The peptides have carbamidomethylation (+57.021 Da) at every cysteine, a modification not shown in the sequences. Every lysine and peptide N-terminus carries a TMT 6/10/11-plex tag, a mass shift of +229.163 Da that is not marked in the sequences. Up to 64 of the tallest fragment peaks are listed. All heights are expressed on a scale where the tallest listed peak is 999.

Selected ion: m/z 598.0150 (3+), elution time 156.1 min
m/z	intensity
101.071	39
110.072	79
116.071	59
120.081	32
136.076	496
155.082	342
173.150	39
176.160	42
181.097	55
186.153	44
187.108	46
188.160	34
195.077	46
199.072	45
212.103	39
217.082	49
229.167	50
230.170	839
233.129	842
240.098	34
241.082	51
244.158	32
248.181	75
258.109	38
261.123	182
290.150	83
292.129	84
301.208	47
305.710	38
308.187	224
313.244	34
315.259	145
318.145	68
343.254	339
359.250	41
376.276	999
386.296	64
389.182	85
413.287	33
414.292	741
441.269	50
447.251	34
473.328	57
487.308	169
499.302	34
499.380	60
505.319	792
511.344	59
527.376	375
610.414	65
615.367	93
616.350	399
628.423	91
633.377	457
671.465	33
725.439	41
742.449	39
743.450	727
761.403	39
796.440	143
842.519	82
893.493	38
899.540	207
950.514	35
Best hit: LAITDVGPYQEK
Conf.: near certain
Modified residues: only the fixed ones | Precursor mass error: +2.7 ppm | Bond coverage: 11 of 11 | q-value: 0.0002 | Order not shown by the fragments: none
What each peak is:
  376.28 y1
  233.13 PY-28 internal
  230.17 tag ion
  505.32 y2
  414.29 b2
  743.45 b5
  136.08 immonium Y
  633.38 y3
  616.35 y3-17
  527.38 b3
  155.08 GP internal
  343.25 b1
  308.19 y3-18^2
  899.54 b7
  261.12 PY internal
  487.31 y2-18
  315.26 a1
  796.44 y4
  615.37 y3-18
  628.42 b4
  389.18 PYQ internal
  292.13 YQ internal
  842.52 b6
  318.15 GPY internal
  610.41 b4-18
  386.30 a2
  499.38 a3
  217.08 TD internal
  199.07 TD-18 internal
  359.25 y1-17
  725.44 b5-18
  101.07 immonium Q
  258.11 QE internal
  893.49 y5
  950.51 y6
  240.10 QE-18 internal
  447.25 y5^2
  244.16 y2-18^2

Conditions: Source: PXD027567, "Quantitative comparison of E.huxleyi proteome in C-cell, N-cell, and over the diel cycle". Sample source (organism): Emiliania huxleyi. Digestion: trypsin. Run on Q Exactive HF, fragmented with HCD.